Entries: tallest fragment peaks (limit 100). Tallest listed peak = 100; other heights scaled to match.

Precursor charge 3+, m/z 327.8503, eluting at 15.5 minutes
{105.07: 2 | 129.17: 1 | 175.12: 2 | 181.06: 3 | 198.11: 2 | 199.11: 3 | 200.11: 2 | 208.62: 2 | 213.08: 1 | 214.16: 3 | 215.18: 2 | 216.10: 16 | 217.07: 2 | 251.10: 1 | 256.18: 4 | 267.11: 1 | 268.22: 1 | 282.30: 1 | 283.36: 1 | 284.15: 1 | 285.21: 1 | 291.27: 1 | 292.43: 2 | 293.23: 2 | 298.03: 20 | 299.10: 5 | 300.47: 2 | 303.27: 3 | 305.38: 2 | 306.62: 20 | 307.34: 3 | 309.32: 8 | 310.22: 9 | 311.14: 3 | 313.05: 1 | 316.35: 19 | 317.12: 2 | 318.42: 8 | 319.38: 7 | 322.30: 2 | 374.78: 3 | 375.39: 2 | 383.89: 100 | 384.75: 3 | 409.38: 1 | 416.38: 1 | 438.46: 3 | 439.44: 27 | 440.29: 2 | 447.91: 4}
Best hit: SQLSQYKK - 0.95
Modifications: none; Calculated mass: 980.5291 Da; Intensity explained: 37%; Bond coverage: 2 of 7; Neutral mass: 980.529 Da; Order not shown by the fragments: L3-K8
Fragment annotation: b2 = 216.10, y6 2+ = 383.89, y7 2+ = 447.91

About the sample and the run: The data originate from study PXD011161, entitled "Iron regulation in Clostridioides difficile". Source organism: Clostridioides difficile 050-P50-2011. The sample: material: cells (cytoplasmic proteome); genotype: wild type; treatment: high iron; dose: 15 µM iron; time: exponential growth phase; medium: Clostridium difficile minimal medium (CDMM). Protease used: trypsin. Measured on LTQ Orbitrap Elite (CID). MS2 resolution: low (0.5 m/z tolerance).